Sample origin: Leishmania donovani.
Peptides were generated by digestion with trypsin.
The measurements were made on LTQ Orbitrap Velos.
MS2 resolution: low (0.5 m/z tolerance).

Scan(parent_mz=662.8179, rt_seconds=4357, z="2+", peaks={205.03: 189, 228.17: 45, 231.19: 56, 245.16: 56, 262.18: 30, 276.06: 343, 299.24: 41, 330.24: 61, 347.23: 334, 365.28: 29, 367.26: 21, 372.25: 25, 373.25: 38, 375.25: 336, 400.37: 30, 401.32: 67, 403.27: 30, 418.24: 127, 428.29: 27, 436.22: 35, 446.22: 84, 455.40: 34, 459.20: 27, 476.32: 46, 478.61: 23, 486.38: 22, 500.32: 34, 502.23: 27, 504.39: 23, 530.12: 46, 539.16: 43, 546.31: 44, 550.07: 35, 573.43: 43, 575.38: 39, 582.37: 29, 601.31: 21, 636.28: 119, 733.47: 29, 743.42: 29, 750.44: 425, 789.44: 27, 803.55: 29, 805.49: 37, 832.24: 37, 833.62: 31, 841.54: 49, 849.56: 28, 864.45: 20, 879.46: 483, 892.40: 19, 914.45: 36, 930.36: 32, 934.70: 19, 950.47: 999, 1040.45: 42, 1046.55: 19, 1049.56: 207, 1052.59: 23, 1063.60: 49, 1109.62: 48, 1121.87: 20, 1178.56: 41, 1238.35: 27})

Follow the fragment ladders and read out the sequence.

The neutral mass calculated from the precursor m/z 662.8179 and charge 2+ is 1323.621 Da.

y ladder from the C-terminus, baseline water + proton = 19.018:
y2 262.18: +243.16 = maybe D + K/Q, or E + N, or G + W, or R + S; order not shown
y4 476.32: +214.14 = maybe D + V, or L/I + T; order not shown
y5 636.28: +159.96 = C(+57.02)
y6 750.44: +114.16 = N
y7 879.46: +129.02 = E
y8 950.47: +71.01 = A
y9 1049.56: +99.09 = V
Between the last y ion and the whole peptide (MH+): 275.07 = maybe C(+57.02) + D, or F + K/Q, or K/Q + M(+15.99); order not shown

b ladder as read from the N-terminus, with a proton (1.007) as the base:
b2 205.03: +204.02 = maybe F + G, or G + M(+15.99); order not shown
b3 276.06: +71.03 = A
b5 446.22: +170.16 = maybe A + V, or G + L/I; order not shown
b6 575.38: +129.16 = E
b(n) 1063.60: +488.22 = an unread stretch
b(n) 1178.56: +114.96 = D
Taking water and the last b ion from MH+ leaves 128.06 = K/Q

The steps fix [gap 204.02]AVAENC[Carbamidomethyl][gap 214.14]D(K/Q), where a mass stands for residues that they leave open.

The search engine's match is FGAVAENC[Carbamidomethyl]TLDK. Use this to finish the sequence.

The gap of 204.02 is FG, calculated 204.090.
The gap of 214.14 is TL, calculated 214.132.
Whole peptide: calculated 1323.613 Da, measured 1323.621.

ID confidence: firm, 99%
Identified fragments: 950.47 (y8), 879.46 (y7), 750.44 (y6), 276.06 (b3), 375.25 (y3 or b4), 347.23 (a4), 1049.56 (y9), 205.03 (b2), 418.24 (a5), 636.28 (y5), 446.22 (b5), 245.16 (y2-NH3), 1063.60 (b10), 476.32 (y4), 1178.56 (b11), 575.38 (b6), 262.18 (y2), 428.29 (b5-H2O), 459.20 (y4-NH3), 1046.55 (b10-NH3)